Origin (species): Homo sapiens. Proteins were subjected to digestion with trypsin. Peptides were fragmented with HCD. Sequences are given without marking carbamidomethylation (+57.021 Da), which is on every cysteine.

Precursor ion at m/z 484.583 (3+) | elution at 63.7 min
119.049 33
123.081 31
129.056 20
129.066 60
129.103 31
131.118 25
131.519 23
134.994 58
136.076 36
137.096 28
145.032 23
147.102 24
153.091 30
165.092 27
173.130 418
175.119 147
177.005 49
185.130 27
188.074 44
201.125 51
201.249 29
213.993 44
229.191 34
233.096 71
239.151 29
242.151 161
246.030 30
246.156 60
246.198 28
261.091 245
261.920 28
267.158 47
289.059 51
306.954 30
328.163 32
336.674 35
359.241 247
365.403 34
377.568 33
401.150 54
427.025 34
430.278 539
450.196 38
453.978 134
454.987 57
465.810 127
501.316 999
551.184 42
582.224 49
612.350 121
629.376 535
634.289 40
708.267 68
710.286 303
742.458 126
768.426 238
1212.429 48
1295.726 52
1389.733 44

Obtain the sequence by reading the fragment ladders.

The neutral mass is 1450.727 Da for the 3+ precursor at m/z 484.583.

y ladder (C-terminus first), start = water + proton (19.018):
y1 175.119: +156.101 = R
y2 246.156: +71.037 = A
y3 359.241: +113.085 = L/I
y4 430.278: +71.037 = A
y5 501.316: +71.038 = A
y6 629.376: +128.060 = Q
y7 742.458: +113.082 = L/I
Going from the last y ion to the whole peptide (MH+): 709.28 = a gap of unknown composition

b ladder (N-terminus first), start = proton (1.007):
b2 261.091: +260.084 = possibly E + M (order not shown)
b 582.224: +321.133 = a gap of unknown composition
b 710.286: +128.062 = Q

Partial sequence: <260.084><321.133>QLQAALAR. Any L could be I.

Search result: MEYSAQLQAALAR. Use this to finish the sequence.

260.084: ME, 260.083 by calculation
321.133: YSA, 321.132 by calculation
Its calculated mass is 1450.724 Da, and the precursor gives 1450.727.

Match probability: 99%
Assignments: imm Y 136.076; y1 175.119; internal AL 185.130; a2 233.096; internal QL 242.151; y2 246.156; b2 261.091; y3 359.241; y4 430.278; internal YSAQ 450.196; y5 501.316; b5 582.224; y6-NH3 612.350; y6 629.376; b6 710.286; y7 742.458